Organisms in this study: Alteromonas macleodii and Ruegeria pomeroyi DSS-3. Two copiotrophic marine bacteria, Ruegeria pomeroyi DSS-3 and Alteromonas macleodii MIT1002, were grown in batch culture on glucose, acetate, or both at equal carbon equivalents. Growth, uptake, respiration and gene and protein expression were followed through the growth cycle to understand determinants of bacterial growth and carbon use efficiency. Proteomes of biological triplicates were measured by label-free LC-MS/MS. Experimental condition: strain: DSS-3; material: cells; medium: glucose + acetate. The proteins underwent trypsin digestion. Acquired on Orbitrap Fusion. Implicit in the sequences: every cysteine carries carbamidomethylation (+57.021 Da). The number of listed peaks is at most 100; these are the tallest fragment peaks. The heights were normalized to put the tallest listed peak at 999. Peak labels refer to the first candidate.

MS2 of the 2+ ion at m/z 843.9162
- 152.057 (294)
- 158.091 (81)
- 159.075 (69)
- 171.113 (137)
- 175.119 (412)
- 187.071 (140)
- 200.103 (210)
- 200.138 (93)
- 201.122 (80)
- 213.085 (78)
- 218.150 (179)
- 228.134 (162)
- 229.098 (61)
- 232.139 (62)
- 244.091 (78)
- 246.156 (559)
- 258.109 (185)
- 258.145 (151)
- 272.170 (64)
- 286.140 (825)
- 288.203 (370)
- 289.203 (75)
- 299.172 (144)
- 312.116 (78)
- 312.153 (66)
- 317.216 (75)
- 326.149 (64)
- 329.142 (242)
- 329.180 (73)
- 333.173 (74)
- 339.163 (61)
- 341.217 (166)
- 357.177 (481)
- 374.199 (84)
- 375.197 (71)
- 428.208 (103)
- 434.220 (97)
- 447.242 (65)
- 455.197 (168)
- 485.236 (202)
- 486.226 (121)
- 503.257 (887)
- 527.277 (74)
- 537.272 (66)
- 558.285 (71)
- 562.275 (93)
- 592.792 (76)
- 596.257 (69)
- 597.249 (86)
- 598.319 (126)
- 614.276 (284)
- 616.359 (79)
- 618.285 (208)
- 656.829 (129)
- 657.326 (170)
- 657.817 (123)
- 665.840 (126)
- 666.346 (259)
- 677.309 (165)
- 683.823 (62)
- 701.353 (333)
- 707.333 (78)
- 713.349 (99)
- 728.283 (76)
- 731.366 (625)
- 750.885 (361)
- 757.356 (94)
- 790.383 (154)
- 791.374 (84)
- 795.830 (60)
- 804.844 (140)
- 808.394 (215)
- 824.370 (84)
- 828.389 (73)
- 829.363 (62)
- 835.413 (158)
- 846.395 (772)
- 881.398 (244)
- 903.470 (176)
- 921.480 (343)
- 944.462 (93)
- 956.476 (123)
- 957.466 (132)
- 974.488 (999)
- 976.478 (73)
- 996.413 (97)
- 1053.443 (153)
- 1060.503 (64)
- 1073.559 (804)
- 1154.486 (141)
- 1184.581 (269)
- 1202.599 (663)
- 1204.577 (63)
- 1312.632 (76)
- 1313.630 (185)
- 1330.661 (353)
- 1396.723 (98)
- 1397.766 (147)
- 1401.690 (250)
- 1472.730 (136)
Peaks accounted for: 175.119 (y1 +R), 246.156 (y2 +A), 375.197 (y3 +E), 503.257 (y4 +Q), 618.285 (y5 +D), 731.366 (y6 +L), 846.395 (y7 +D), 974.488 (y8 +K), 1073.559 (y9 +V), 1202.599 (y10 +E), 1330.661 (y11 +Q), 665.840 (y11(2+)), 1401.690 (y12 +A), 701.353 (y12(2+)), 750.885 (y13(2+) +V), 808.394 (y14(2+) +D), 187.071 (b2 +AD), 286.140 (b3 +V), 357.177 (b4 +A), 485.236 (b5 +Q), 614.276 (b6 +E), 713.349 (b7 +V), 956.476 (b9 +KD), 1184.581 (b11 +LD), 592.792 (b11(2+)), 1312.632 (b12 +Q), 656.829 (b12(2+)), 158.091 (y1-17), 486.226 (y4-17), 828.389 (y7-18), 829.363 (y7-17), 957.466 (y8-17), 1313.630 (y11-17), 657.326 (y11-17(2+)), 339.163 (b4-18), 597.249 (b6-17), 159.075 (a2), 258.145 (a3), 329.180 (a4), 835.413 (parent-17(2+)), 200.103 (AQ internal), 244.091 (DQ internal), 258.109 (QE internal), 299.172 (VAQ internal)
Call: ADVAQEVKDLDQEAR
Estimated confidence: high, 99%
Modified residues: none | Chemical formula: C69H115N21O28 | Calculated mass: 1685.8220 Da | Bonds covered: 14 of 14 | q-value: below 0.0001 | From protein: Helicase, putative (SPO1417, Q5LTJ7) | Stretches of unproven order: none
Probably co-isolated: LGVENGHTLPPMETGDGFDQTDAK [z=3] - 171.113 (b2), 218.150 (y2), 677.309 (y6), 881.398 (y8), 921.480 (b9), 1053.443 (y10)